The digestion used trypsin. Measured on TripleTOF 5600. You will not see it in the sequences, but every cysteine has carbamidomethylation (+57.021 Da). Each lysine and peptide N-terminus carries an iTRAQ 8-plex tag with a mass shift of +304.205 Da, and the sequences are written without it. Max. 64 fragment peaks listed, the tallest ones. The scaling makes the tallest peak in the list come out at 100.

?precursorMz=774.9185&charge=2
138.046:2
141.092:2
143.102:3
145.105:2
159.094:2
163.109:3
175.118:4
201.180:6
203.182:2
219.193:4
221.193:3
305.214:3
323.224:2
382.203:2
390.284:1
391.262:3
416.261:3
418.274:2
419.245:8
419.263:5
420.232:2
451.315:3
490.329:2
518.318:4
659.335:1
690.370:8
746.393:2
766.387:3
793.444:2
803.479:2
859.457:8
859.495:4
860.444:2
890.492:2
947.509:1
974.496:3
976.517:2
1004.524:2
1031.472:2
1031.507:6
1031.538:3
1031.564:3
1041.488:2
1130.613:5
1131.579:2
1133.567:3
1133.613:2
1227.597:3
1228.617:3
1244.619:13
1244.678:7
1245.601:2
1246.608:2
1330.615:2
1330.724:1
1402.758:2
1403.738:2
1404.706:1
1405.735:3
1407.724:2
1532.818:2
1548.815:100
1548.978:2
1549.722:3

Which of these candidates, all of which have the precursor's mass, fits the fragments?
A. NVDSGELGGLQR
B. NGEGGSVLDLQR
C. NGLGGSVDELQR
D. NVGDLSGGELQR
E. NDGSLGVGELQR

D = NVGDLSGGELQR. Matched b and y ions stand at 6 for A, 4 for B, 5 for C, 14 for D and 6 for E.

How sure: 99%
Peak identities: y1 = 175.118 | cleaved tag = 305.214 | a1 = 391.262 | y3 = 416.261 | b1 = 419.263 | a2 = 490.329 | b2 = 518.318 | y6 = 659.335 | b4 = 690.370 | y7 = 746.393 | y8 = 859.457 | b6 = 890.492 | b7 = 947.509 | y9 = 974.496 | b8 = 1004.524 | y10 = 1031.507 | b9 = 1133.567 | precursor = 1548.815